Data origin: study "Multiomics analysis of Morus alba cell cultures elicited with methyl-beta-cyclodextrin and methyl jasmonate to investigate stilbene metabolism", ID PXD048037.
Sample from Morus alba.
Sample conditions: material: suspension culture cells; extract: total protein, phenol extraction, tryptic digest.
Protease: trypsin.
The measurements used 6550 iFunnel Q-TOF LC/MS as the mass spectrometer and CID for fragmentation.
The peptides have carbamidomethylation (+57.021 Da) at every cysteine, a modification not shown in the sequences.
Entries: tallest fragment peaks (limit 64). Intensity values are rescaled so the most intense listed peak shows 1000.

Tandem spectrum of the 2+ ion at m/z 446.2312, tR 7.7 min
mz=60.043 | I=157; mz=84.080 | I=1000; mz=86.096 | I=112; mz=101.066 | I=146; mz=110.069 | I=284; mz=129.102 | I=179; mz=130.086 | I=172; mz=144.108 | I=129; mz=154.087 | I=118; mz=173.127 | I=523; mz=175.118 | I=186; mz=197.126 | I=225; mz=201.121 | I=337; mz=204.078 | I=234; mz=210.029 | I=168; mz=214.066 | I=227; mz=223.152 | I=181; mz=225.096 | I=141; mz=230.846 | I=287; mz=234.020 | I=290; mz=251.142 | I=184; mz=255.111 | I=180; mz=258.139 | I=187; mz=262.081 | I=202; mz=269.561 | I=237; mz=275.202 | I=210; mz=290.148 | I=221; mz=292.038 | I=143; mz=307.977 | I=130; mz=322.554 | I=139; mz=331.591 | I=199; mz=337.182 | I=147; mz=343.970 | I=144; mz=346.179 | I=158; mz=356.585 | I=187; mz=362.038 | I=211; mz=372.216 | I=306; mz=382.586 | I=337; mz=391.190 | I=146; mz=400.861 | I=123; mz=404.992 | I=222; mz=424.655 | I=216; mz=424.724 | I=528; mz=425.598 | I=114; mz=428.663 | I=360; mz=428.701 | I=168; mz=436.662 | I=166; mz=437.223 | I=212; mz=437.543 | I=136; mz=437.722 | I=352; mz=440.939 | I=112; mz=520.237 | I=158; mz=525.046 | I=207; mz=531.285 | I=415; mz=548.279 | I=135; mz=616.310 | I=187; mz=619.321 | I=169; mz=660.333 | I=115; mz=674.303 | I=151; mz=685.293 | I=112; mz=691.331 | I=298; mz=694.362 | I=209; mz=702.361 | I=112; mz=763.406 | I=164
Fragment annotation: 60.043 (Imm-S), 86.096 (Imm-L/I), 173.127 (a2), 175.118 (y1), 201.121 (b2), 251.142 (b4(2+)), 346.179 (y5(2+)), 391.190 (y3), 437.223 (prec-H2O(2+)), 437.722 (prec-NH3(2+)), 520.237 (y4), 674.303 (y5-NH3), 691.331 (y5)
Sequence: SLK(carb)ESER (speculative)
Precursor neutral mass: 890.448 Da